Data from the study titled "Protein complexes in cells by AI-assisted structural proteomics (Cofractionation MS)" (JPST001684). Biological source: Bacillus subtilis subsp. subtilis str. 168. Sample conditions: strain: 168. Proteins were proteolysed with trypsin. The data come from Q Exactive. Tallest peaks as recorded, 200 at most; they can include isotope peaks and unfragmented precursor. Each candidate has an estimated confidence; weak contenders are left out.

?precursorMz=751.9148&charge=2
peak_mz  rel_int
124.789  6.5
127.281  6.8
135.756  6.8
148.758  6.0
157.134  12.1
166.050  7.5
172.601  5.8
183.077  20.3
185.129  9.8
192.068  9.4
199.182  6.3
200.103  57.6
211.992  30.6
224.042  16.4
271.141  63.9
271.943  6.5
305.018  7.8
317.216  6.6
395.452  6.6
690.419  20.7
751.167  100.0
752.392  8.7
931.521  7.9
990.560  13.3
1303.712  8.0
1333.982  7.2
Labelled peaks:
317.216  y3 +LGK
690.419  y6 +PLY
990.560  y10
1303.712  y13 +AIE
200.103  b2 +AQ
271.141  b3 +A
183.077  b2-NH3
157.134  internal AI-CO
185.129  internal AI
Assignment: AQAIEAGATPLYLGK
Conf.: strong
Next best: none found
Modified residues: none
Chemical formula: C68H111N17O21
Theoretical neutral mass: 1501.8140 Da
Share of listed intensity explained: 46%
Bonds covered: 5 of 14
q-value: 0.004
Measured neutral mass: 1501.815 Da